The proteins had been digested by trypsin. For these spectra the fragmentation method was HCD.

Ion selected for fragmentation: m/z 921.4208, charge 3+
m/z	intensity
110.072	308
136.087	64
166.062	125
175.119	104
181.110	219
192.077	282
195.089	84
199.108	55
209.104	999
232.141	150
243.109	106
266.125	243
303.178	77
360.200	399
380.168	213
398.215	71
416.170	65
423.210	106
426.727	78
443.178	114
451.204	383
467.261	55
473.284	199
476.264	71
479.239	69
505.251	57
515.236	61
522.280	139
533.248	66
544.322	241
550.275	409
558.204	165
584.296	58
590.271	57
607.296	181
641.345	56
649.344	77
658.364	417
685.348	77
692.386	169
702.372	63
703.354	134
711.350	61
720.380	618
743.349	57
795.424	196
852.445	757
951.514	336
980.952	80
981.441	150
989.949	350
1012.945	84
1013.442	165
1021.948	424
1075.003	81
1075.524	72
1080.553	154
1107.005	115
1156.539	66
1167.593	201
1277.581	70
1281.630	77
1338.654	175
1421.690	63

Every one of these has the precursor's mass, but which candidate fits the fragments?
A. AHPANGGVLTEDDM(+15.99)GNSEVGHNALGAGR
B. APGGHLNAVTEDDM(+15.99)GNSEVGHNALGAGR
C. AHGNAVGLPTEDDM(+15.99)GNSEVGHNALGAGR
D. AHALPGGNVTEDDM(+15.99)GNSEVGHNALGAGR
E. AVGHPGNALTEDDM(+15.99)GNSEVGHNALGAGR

It's C: AHGNAVGLPTEDDM(+15.99)GNSEVGHNALGAGR.

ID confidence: very strong, 99%
Ion assignments:
175.119: y1
232.141: y2
303.178: y3
360.200: y4
473.284: y5
544.322: y6
658.364: y7
795.424: y8
398.215: y8(2+)
852.445: y9
426.727: y9(2+)
951.514: y10
476.264: y10(2+)
1080.553: y11
1167.593: y12
584.296: y12(2+)
1281.630: y13
1338.654: y14
743.349: y15(2+)
1021.948: y20(2+)
1107.005: y22(2+)
1156.539: y23(2+)
209.104: b2
266.125: b3
380.168: b4
451.204: b5
550.275: b6
607.296: b7
720.380: b8
1277.581: b13
1421.690: y15-CH4SO
711.350: y15-CH4SO(2+)
989.949: y20-CH4SO(2+)
1012.945: y20-H2O(2+)
1013.442: y20-NH3(2+)
1075.003: y22-CH4SO(2+)
533.248: b6-NH3
590.271: b7-NH3
702.372: b8-H2O
703.354: b8-NH3
181.110: a2
423.210: a5
522.280: a6
692.386: a8
195.089: HG internal
199.108: PT internal
243.109: GNA internal
443.178: PTED internal
558.204: PTEDD internal
110.072: Imm-H